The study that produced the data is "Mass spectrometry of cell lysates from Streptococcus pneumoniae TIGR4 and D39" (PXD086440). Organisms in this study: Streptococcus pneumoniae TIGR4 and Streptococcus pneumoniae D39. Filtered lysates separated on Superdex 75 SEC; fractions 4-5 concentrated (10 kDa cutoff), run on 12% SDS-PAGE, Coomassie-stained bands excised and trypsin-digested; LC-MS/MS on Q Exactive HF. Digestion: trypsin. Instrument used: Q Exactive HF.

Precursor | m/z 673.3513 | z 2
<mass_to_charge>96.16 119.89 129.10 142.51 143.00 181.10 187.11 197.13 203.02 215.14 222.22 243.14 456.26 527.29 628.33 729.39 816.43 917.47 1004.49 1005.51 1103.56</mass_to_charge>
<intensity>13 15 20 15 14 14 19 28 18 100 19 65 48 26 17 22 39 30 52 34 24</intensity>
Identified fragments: a2 at 215.14; b2 at 243.14; y4 at 456.26; y5 at 527.29; y7 at 729.39; y8 at 816.43; y9 at 917.47; y10 at 1004.49; y11 at 1103.56
Top hit: EIVSTSTTAPSPR
Assignment confidence: almost certain, 99%
Modified residues: none; Formula: C56H96N16O22; Error: -0.3 ppm; Backbone bonds with an ion: 7 of 12; From protein: Immunoglobulin A1 protease (iga, Q97QP7); Order taken from the database: E1-I2, P10-R13